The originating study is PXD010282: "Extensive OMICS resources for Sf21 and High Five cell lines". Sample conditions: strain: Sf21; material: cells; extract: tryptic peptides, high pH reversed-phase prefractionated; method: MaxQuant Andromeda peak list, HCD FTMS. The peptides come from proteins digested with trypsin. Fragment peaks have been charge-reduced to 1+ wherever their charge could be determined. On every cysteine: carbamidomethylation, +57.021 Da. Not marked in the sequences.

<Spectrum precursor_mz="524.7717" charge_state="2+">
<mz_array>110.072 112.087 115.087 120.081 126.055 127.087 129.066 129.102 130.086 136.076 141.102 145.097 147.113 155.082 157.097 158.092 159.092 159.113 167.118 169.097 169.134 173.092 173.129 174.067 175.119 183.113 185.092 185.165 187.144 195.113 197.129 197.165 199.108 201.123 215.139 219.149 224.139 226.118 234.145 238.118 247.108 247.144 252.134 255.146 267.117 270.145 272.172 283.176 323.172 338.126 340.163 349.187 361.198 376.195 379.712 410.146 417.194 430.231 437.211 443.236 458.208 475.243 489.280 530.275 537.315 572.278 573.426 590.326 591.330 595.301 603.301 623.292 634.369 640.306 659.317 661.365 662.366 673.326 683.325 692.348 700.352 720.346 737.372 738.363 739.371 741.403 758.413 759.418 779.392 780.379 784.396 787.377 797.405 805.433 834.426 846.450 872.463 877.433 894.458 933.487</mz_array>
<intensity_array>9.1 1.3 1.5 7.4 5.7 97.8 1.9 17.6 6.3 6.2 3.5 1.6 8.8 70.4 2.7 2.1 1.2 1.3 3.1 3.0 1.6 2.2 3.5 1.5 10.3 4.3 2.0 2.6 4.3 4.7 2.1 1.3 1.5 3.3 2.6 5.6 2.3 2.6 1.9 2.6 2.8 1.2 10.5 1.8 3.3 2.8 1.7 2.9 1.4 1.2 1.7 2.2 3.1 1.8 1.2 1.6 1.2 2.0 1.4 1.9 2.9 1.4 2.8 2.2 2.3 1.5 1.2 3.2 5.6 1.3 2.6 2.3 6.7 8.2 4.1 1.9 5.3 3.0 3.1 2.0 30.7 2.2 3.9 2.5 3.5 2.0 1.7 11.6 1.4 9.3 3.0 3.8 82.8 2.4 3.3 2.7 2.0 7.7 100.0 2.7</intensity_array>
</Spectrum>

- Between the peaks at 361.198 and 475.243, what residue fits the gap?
  The match is asparagine (N): gap 114.045, residue mass 114.043.

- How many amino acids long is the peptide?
  9 residues long.

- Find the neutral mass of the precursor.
  (m/z − 1.00728) × 2 = 1047.529 Da.

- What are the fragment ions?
  y1+ +R: 175.119
y2+ +W: 361.198
y3+ +N: 475.243
y4+ +Q: 603.301
y5+ +P: 700.352
y6+ +P: 797.405
y7+ +P: 894.458
b2+ +GP: 155.082
b3+ +P: 252.134
b4+ +P: 349.187
y1-NH3+: 158.092
y5-NH3+: 683.325
y6-NH3+: 780.379
y7-NH3+: 877.433
a2+: 127.087
a3+: 224.139
internal PP-CO: 167.118
internal PP: 195.113
internal PQ: 226.118
internal PPQ: 323.172
internal PQN: 340.163
internal PPQN: 437.211
internal PPQNW: 623.292
internal PPPQNW: 720.346
imm(R-NH3): 112.087
imm(W): 159.092

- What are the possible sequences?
  1. GPPPPQNWR	confident

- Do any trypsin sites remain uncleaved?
  Zero missed sites.